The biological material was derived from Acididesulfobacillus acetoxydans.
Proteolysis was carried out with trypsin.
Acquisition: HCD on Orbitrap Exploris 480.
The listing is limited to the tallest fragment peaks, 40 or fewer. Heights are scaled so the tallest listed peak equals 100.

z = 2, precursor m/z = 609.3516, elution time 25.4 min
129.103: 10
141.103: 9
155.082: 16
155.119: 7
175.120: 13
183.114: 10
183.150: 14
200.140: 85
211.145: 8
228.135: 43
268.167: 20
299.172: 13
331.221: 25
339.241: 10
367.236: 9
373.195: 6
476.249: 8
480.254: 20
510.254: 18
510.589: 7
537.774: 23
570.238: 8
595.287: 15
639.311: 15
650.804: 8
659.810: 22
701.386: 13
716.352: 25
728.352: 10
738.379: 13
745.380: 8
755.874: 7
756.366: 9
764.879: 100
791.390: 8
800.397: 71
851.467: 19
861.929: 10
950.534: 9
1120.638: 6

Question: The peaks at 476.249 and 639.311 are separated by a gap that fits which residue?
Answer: Gap 163.062: tyrosine (Y), residue mass 163.063.

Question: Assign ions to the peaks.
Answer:
476.249  y(5)
639.311  y(6)
738.379  y(7)
851.467  y(8)
950.534  y(9)
1120.638  y(11)
155.082  b(2)
268.167  b(3)
367.236  b(4)
129.103  y(1)-H2O
339.241  a(4)

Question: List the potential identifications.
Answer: PGLVLVYTGNGK (0.99)